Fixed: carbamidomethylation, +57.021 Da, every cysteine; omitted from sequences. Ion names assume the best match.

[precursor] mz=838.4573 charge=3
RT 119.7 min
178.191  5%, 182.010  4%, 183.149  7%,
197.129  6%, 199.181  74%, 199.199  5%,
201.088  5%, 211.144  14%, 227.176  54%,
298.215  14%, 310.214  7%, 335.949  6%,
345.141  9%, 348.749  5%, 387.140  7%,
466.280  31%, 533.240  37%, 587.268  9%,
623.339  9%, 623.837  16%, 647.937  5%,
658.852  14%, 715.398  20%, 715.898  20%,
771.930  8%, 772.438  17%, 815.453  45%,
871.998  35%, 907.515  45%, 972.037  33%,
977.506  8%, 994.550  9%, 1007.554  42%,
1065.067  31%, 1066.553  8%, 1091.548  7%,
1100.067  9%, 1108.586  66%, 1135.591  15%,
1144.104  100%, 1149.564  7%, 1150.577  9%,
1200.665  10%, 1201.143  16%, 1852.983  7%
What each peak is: [(199.18, "a2"), (201.09, "int(AE)"), (227.18, "b2"), (298.22, "b3"), (345.14, "int(ASDA)"), (466.28, "y4"), (623.34, "y11^2"), (658.85, "y12^2"), (715.40, "y13^2"), (715.90, "y13^2 iso1"), (771.93, "y14^2"), (815.45, "y15^2"), (872.00, "y16^2"), (907.52, "y17^2"), (972.04, "y18^2"), (994.55, "y9"), (1007.55, "y19^2"), (1065.07, "y20^2"), (1100.07, "y21-NH3^2"), (1108.59, "y10"), (1135.59, "y22-NH3^2"), (1144.10, "y22^2"), (1200.67, "y23^2")]
First choice: LLASDAEALSLLAHNPFAGRPPPR (confidence 99%)
Chemical formula: C113H181N33O32
Precursor mass error: -2.0 ppm
Organism: Homo sapiens
Neutral mass: 2512.350 Da
Order taken from the database: P16-R20, P21-R24

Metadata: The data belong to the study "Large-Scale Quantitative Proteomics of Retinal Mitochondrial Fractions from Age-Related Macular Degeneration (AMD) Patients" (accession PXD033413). Derived from Homo sapiens. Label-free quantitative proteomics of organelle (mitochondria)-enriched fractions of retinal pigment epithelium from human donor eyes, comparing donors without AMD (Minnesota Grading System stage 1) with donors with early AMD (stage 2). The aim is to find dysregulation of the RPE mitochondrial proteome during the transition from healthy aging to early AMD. The sample: material: retinal pigment epithelium, organelle-enriched fraction; clinical group: no AMD (Minnesota Grading System stage 1). Proteolysis was carried out with trypsin. Source instrument: Orbitrap Fusion Lumos.